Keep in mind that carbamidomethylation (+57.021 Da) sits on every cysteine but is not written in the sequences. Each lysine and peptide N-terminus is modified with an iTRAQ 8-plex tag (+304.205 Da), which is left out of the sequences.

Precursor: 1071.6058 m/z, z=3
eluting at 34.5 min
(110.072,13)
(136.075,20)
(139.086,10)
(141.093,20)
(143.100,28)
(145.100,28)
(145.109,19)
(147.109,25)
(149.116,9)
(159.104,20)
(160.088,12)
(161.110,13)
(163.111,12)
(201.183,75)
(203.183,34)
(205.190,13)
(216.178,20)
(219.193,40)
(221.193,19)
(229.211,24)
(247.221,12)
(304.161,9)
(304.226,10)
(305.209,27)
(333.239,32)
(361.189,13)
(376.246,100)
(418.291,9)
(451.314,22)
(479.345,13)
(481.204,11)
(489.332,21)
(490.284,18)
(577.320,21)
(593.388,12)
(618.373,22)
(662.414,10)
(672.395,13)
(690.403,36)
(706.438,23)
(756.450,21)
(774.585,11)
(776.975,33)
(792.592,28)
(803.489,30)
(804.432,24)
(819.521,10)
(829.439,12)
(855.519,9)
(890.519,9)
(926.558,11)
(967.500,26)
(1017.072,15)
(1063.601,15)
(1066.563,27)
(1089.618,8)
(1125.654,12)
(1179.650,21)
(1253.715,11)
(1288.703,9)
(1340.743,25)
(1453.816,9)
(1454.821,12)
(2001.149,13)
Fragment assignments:
Imm-Y	136.075
cleaved tag	305.209
b1	376.246
y1	451.314
PGPGGD internal	481.204
b2	489.332
b3	618.373
y4	706.438
y12(2+)	776.975
b5	804.432
y5	819.521
b6	967.500
y18(2+)	1017.072
b7	1066.563
b8	1179.650
y23-H2O(2+)	1288.703
Candidate: ALEGEYVLPGPGGDPIRNPGVLPTGK selected as M+1
Est. probability: 0.90
Mods: only the fixed ones
Monoisotopic mass: 3210.7862 Da
Matched intensity: 32%
Source protein: magnesium chelatase (chlH, B0JSZ7)
Precursor neutral mass: 3211.796 Da (M+1 peak)

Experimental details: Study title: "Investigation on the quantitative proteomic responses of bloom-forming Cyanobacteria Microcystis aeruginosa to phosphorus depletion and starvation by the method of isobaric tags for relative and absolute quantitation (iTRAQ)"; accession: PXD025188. The sample comes from Microcystis aeruginosa. Sample details: strain: FACHB-905; material: cells; medium: BG-11 with varied phosphorus; time: 7 days; mixed conditions: phosphorus 5.4 mg/L (2 replicates), 0.054 mg/L (3 replicates), 0 mg/L (3 replicates); fraction: SCX fraction 9. The digest was prepared with trypsin. Acquired on Q Exactive HF with HCD.